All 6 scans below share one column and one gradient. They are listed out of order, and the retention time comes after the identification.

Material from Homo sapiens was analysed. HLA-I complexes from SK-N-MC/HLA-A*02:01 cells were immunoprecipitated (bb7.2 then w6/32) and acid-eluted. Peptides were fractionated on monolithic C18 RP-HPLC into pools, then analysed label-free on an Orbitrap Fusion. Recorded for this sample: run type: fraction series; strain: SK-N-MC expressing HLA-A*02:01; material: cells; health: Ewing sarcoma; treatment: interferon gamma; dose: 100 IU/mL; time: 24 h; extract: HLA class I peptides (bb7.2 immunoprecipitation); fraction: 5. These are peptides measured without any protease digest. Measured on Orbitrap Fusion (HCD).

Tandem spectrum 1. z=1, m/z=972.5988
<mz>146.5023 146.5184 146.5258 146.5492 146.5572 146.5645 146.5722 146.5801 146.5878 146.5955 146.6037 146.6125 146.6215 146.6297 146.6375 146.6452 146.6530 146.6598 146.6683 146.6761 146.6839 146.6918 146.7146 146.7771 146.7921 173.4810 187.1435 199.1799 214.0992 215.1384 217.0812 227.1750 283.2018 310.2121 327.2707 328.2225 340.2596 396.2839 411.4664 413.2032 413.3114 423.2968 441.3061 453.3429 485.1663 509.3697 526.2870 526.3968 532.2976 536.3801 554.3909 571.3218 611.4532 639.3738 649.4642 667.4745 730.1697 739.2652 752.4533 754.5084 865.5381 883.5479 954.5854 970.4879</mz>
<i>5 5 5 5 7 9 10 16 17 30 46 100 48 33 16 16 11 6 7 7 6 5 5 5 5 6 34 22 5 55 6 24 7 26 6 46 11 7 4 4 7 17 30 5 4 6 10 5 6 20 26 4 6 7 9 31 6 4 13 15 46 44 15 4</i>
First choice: TLLLLLSEA - high
Labelled peaks: [(187.1435, "a2+"), (215.1384, "b2+"), (328.2225, "b3+"), (340.2596, "int. LLL"), (413.3114, "a4+"), (423.2968, "b4-H2O+"), (441.3061, "b4+"), (453.3429, "int. LLLL"), (526.3968, "a5+"), (532.2976, "y5+"), (536.3801, "b5-H2O+"), (554.3909, "b5+"), (649.4642, "b6-H2O+"), (667.4745, "b6+"), (754.5084, "b7+"), (865.5381, "b8-H2O+"), (883.5479, "b8+"), (954.5854, "prec-H2O+")]
tR = 115.7 min

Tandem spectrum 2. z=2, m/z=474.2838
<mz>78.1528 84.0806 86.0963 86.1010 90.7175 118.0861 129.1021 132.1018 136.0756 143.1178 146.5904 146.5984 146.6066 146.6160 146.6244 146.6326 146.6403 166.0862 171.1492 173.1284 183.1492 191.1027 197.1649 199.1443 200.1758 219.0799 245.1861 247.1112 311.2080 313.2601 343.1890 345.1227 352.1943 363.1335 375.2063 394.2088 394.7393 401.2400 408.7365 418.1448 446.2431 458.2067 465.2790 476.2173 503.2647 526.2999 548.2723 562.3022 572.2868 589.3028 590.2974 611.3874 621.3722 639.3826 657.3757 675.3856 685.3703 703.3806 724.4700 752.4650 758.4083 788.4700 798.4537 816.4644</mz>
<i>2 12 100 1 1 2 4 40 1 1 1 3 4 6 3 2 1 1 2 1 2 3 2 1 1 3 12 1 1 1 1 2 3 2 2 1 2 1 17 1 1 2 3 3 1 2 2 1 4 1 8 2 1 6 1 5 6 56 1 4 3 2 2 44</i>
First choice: KVM[Oxidation]AGSLLL - high
Labelled peaks: [(84.0806, "immonium K-NH3"), (86.0963, "immonium L/I"), (132.1018, "y1+"), (200.1758, "a2+"), (219.0799, "int. M[Oxidation]A"), (245.1861, "y2+"), (247.1112, "int. VM[Oxidation]"), (311.2080, "b3-CH4SO+"), (343.1890, "b7-H2O++"), (352.1943, "b7++"), (363.1335, "int. M[Oxidation]AGS"), (375.2063, "b3+"), (408.7365, "b8++"), (446.2431, "b4+"), (465.2790, "prec-H2O++"), (503.2647, "b5+"), (526.2999, "b6-CH4SO+"), (562.3022, "a6+"), (572.2868, "b6-H2O+"), (590.2974, "b6+"), (639.3826, "b7-CH4SO+"), (675.3856, "a7+"), (685.3703, "b7-H2O+"), (703.3806, "b7+"), (752.4650, "b8-CH4SO+"), (788.4700, "a8+"), (798.4537, "b8-H2O+"), (816.4644, "b8+")]
tR = 60.6 min

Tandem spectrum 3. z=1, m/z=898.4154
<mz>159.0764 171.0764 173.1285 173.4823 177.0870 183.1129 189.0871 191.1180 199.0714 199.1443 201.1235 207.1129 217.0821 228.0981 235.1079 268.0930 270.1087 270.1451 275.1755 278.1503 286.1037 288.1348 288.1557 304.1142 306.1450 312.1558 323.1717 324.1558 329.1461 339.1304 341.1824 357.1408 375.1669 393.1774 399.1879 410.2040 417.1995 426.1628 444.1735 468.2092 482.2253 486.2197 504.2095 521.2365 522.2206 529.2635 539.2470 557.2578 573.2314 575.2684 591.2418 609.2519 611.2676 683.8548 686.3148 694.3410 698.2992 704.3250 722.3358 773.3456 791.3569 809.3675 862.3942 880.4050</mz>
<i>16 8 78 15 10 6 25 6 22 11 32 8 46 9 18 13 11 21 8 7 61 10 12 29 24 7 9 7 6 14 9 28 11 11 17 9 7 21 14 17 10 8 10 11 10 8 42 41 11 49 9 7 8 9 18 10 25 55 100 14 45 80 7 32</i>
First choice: SISESAFSA - high
Labelled peaks: [(159.0764, "y2-H2O+"), (173.1285, "a2+"), (177.0870, "y2+"), (189.0871, "int. SE-CO"), (199.0714, "int. SE-H2O"), (201.1235, "b2+"), (207.1129, "int. FS-CO"), (217.0821, "int. SE"), (235.1079, "int. FS"), (286.1037, "int. SES-H2O"), (288.1557, "b3+"), (304.1142, "int. SES"), (306.1450, "y3-H2O+"), (324.1558, "y3+"), (393.1774, "int. SAFS"), (399.1879, "b4-H2O+"), (417.1995, "b4+"), (482.2253, "y5+"), (486.2197, "b5-H2O+"), (557.2578, "b6-H2O+"), (575.2684, "b6+"), (611.2676, "y6+"), (694.3410, "a7+"), (698.2992, "y7+"), (704.3250, "b7-H2O+"), (722.3358, "b7+"), (791.3569, "b8-H2O+"), (809.3675, "b8+"), (880.4050, "prec-H2O+")]
tR = 55.5 min

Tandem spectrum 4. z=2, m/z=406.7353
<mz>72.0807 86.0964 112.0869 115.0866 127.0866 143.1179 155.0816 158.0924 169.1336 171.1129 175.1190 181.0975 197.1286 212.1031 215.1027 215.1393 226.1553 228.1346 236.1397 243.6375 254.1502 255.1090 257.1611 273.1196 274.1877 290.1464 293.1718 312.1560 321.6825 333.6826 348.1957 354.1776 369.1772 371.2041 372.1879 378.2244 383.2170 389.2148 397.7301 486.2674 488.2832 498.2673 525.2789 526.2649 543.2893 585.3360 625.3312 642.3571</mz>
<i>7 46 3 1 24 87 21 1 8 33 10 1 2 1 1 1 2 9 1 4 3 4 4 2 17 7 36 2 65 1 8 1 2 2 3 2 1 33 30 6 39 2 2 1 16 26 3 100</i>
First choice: GLGPVDRV - high
Labelled peaks: [(72.0807, "immonium V"), (86.0964, "immonium L/I"), (112.0869, "immonium R-NH3"), (127.0866, "int. GP-CO"), (143.1179, "a2+"), (155.0816, "int. GP"), (169.1336, "int. PV-CO"), (171.1129, "b2+"), (197.1286, "int. PV"), (215.1027, "int. VD"), (228.1346, "b3+"), (254.1502, "int. GPV"), (257.1611, "y2-NH3+"), (274.1877, "y2+"), (293.1718, "y5++"), (312.1560, "int. PVD"), (321.6825, "y6++"), (348.1957, "b7++"), (369.1772, "int. GPVD"), (371.2041, "y3-H2O+"), (372.1879, "y3-NH3+"), (378.2244, "y7++"), (389.2148, "y3+"), (397.7301, "prec-H2O++"), (488.2832, "y4+"), (585.3360, "y5+"), (625.3312, "y6-NH3+"), (642.3571, "y6+")]
tR = 43.1 min

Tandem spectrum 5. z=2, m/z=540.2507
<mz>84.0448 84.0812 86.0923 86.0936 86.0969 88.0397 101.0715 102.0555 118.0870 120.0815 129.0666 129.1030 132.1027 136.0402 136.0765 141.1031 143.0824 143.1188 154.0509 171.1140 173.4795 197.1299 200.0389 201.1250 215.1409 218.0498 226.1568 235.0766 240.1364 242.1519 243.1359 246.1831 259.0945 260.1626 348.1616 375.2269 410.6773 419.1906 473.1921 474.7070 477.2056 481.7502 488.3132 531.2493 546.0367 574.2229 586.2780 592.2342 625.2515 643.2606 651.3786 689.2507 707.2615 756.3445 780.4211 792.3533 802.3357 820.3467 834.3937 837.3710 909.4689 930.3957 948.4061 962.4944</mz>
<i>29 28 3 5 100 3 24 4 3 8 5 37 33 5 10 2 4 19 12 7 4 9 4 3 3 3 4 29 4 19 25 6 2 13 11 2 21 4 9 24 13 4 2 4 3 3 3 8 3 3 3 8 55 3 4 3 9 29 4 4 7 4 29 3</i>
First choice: SM[Oxidation]LEDDLQL - high
Labelled peaks: [(84.0448, "immonium E-H2O"), (86.0969, "immonium L/I"), (88.0397, "immonium D"), (101.0715, "immonium Q"), (102.0555, "immonium E"), (132.1027, "y1+"), (235.0766, "b2+"), (242.1519, "y2-H2O+"), (243.1359, "y2-NH3+"), (260.1626, "y2+"), (348.1616, "b3+"), (473.1921, "int. LEDD"), (477.2056, "b4+"), (531.2493, "prec-H2O++"), (574.2229, "b5-H2O+"), (586.2780, "y5-NH3+"), (592.2342, "b5+"), (643.2606, "b6-CH4SO+"), (689.2507, "b6-H2O+"), (707.2615, "b6+"), (756.3445, "b7-CH4SO+"), (792.3533, "a7+"), (802.3357, "b7-H2O+"), (820.3467, "b7+"), (930.3957, "b8-H2O+"), (948.4061, "b8+")]
Likely also present: GLEEYLEKV [z=2] - y1+ 118.0870, b2+ 171.1140, y2+ 246.1831, y3+ 375.2269, y4+ 488.3132, y5+ 651.3786, y6+ 780.4211, b7+ 834.3937, y7+ 909.4689, b8+ 962.4944
tR = 78.6 min

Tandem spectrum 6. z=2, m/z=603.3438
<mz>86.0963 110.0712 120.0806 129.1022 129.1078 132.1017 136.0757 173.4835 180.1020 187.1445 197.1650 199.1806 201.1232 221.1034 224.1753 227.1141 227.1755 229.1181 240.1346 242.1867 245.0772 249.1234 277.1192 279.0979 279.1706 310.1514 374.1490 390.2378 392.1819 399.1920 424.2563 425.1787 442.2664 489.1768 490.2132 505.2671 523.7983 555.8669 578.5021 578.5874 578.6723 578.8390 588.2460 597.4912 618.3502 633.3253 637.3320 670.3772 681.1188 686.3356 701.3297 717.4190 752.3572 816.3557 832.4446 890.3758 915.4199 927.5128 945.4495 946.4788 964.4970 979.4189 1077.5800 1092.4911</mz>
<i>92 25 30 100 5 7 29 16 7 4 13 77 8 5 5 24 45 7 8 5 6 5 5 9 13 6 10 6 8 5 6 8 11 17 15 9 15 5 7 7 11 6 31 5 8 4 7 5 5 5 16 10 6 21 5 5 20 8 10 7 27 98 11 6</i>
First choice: KIAEKIDEFL - high
Labelled peaks: [(86.0963, "immonium L/I"), (120.0806, "immonium F"), (132.1017, "y1+"), (224.1753, "b2-H2O+"), (242.1867, "b2+"), (279.1706, "y2+"), (424.2563, "b4-H2O+"), (442.2664, "b4+"), (927.5128, "b8+"), (946.4788, "y8-H2O+"), (964.4970, "y8+"), (1077.5800, "y9+")]
Likely also present: IIYDIVDM[Oxidation]HA [z=2] - y2+ 227.1141, b2+ 227.1755, y3+ 374.1490, b3+ 390.2378, y4+ 489.1768, b4+ 505.2671, y5+ 588.2460, b5+ 618.3502, y6+ 701.3297, b6+ 717.4190, y7+ 816.3557, b7+ 832.4446, y8+ 979.4189
tR = 65.6 min